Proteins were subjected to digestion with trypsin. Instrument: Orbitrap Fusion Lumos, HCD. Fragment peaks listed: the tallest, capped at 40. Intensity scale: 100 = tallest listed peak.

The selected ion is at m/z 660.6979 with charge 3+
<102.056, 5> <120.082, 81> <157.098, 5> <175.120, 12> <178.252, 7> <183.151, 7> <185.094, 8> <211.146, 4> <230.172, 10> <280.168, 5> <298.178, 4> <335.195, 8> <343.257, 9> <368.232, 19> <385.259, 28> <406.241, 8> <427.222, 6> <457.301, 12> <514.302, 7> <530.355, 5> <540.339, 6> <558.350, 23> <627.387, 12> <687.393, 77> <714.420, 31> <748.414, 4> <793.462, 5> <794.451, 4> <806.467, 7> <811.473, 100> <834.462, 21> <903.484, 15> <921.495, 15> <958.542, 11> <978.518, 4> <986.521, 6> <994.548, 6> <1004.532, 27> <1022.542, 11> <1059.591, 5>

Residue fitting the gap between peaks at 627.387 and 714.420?
Here the gap is 87.033, a match for serine (S) with its residue mass of 87.032.

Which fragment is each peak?
y1 175.120
y3 385.259
y4 514.302
y5 627.387
y6 714.420
y7 811.473
y7 2+ 406.241
y8 958.542
y9 1059.591
b1 343.257
b2 457.301
b3 558.350
b4 687.393
b5 834.462
b6 921.495
b7 1022.542
y3-NH3 368.232
y7-H2O 793.462
y7-NH3 794.451
b3-H2O 540.339
b6-H2O 903.484
b7-H2O 1004.532
a3 530.355
a5 806.467
a7 994.548
int PS-CO 157.098
int PI-CO 183.151
int PS 185.094
int PI 211.146
int PSL-H2O 280.168
int PSL 298.178
int PSLE 427.222
imm E 102.056
imm F 120.082
cleaved tag 230.172

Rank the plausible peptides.
[+229.1629]-LNTEFSTFPSLEPIR (high)